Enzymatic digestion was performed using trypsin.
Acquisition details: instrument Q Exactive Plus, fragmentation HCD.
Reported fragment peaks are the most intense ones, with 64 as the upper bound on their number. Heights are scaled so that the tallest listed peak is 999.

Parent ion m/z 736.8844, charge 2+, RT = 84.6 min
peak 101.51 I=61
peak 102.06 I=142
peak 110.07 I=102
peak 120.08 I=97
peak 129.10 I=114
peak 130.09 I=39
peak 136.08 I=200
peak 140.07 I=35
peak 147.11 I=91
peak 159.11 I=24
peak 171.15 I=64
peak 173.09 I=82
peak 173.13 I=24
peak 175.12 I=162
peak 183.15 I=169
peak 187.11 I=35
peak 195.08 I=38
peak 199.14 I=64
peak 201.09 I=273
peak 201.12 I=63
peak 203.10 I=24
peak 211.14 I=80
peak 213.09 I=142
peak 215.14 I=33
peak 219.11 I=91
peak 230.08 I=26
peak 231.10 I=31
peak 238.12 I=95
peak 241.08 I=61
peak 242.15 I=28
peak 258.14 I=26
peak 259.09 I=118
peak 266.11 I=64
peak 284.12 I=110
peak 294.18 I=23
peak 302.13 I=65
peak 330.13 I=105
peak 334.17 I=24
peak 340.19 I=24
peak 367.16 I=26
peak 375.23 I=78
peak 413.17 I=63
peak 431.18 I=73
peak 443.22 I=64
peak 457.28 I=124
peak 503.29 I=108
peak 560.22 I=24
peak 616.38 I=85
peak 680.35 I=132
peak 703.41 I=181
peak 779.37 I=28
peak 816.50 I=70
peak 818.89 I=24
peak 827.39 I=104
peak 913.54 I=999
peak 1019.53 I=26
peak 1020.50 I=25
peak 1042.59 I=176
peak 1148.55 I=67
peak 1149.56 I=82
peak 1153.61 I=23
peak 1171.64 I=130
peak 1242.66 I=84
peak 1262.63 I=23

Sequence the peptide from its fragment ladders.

From precursor m/z 736.8844 and charge 2+, the neutral mass comes to 1471.754 Da.

For the y series, read from the C-terminus and start from water plus a proton (19.018):
y1 175.12: +156.10 = R
y3 375.23: +200.11 = perhaps L/I + S, or T + V (order unknown)
y4 503.29: +128.06 = Q
y5 616.38: +113.09 = L/I
y6 703.41: +87.03 = S
y7 816.50: +113.09 = L/I
y8 913.54: +97.04 = P
y9 1042.59: +129.05 = E
y10 1171.64: +129.05 = E
y11 1242.66: +71.02 = A
From the final y ion to the whole peptide (MH+): 230.10 = perhaps E + T, or M + V (order unknown)

b fragments, read from the N-terminus, starting with one proton (1.007):
b2 231.10: +230.09 = perhaps E + T, or M + V (order unknown)
b3 302.13: +71.03 = A
b4 431.18: +129.05 = E
b5 560.22: +129.04 = E

Reading, N- to C-terminus: [gap 230.09]AEEPLSLQ[gap 200.11]R (unresolved stretches are given as masses). Each L may be isoleucine.

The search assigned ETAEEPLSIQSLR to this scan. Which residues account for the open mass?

The gap of 230.09 is ET, calculated 230.090.
The gap of 200.11 is SL, calculated 200.116.
Its calculated mass is 1471.752 Da, and the precursor gives 1471.754.

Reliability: 0.99
Peak assignments:
175.12  y1 +R
375.23  y3 +SL
503.29  y4 +Q
616.38  y5 +I
703.41  y6 +S
816.50  y7 +L
913.54  y8 +P
457.28  y8 2+
1042.59  y9 +E
1171.64  y10 +E
1242.66  y11 +A
231.10  b2 +ET
302.13  b3 +A
431.18  b4 +E
560.22  b5 +E
1153.61  y10-H2O
213.09  b2-H2O
284.12  b3-H2O
413.17  b4-H2O
102.06  a1
203.10  a2
173.09  internal-TA
173.13  internal-LS-CO
183.15  internal-PL-CO
201.09  internal-AE
201.12  internal-LS
211.14  internal-PL
241.08  internal-EE-H2O
242.15  internal-IQ
259.09  internal-EE
330.13  internal-AEE
340.19  internal-EPL